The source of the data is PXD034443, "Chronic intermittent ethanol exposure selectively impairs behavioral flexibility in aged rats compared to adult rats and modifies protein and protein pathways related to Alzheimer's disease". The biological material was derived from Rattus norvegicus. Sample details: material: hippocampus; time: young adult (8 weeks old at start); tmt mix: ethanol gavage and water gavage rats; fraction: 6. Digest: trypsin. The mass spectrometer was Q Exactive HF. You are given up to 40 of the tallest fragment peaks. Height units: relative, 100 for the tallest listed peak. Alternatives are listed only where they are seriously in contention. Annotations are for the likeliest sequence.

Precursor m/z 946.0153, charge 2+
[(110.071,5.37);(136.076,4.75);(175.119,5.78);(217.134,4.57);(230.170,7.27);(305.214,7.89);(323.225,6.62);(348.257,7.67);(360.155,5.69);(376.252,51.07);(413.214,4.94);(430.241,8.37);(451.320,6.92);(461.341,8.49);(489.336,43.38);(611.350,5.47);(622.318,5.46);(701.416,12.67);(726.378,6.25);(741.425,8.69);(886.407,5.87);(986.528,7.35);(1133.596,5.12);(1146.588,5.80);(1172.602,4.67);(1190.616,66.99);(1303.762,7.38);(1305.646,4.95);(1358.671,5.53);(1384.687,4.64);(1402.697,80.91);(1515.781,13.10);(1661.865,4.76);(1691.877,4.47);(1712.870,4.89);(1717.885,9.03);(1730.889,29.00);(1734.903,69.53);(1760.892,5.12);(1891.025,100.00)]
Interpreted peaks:
175.119: y1 +R
430.241: y4 +PSA
741.425: y7 +PLT
986.528: y10 +GTS
1133.596: y11 +F
1190.616: y12 +G
1305.646: y13 +N[Deamidated]
1402.697: y14 +P
1515.781: y15 +I
376.252: b1 +[TMTpro]-A
489.336: b2 +I
701.416: b4 +PN[Deamidated]
413.214: y4-NH3
1172.602: y12-H2O
1384.687: y14-H2O
348.257: a1
461.341: a2
1891.025: precursor
305.214: intact tag
Candidates, best first:
1. [TMTpro]-AIPN[Deamidated]GFGTSPLTPSAR [99%]
Modifications: a TMTpro tag on the N-terminus and deamidation on N4; Molecular formula: C78[13C]7H136N20[15N]2O26; Calculated mass: 1890.0172 Da; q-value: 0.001; Source protein: Nuclear distribution protein nudE-like 1 (Ndel1, Q78PB6); Protein's organism: Rattus norvegicus; Measured neutral mass: 1890.016 Da